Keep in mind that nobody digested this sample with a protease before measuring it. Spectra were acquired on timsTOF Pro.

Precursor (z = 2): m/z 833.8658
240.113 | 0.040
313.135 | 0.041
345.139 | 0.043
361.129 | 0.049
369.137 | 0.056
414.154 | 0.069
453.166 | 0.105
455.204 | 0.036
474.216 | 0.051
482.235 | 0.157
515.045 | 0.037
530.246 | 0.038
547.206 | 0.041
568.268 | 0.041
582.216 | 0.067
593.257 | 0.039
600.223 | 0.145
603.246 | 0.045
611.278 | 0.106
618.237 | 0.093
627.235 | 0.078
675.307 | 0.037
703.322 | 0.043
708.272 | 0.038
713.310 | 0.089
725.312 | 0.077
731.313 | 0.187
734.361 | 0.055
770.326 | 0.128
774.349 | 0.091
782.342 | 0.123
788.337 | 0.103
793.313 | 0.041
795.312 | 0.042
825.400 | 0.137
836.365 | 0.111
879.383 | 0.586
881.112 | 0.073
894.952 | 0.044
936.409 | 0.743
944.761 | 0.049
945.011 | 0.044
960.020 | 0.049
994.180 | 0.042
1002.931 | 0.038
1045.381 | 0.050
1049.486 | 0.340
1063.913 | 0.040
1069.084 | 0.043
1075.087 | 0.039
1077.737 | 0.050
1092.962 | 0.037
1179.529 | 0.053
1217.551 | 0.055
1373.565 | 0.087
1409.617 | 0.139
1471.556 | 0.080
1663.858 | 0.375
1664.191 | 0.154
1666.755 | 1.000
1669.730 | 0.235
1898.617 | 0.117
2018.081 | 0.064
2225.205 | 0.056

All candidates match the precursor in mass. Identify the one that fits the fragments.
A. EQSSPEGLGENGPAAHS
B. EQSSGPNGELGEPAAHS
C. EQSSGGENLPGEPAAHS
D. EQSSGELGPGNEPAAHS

Choose D, EQSSGELGPGNEPAAHS.

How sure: confident
Assigned peaks: b3 345.139; b4-H2O 414.154; y5 482.235; y6-H2O 593.257; b6-H2O 600.223; y6 611.278; b6 618.237; a7 703.322; b7-H2O 713.310; y7 725.312; b7 731.313; b8-H2O 770.326; y8 782.342; b8 788.337; y9 879.383; y10 936.409; y11 1049.486; y13-H2O 1217.551; y15 1409.617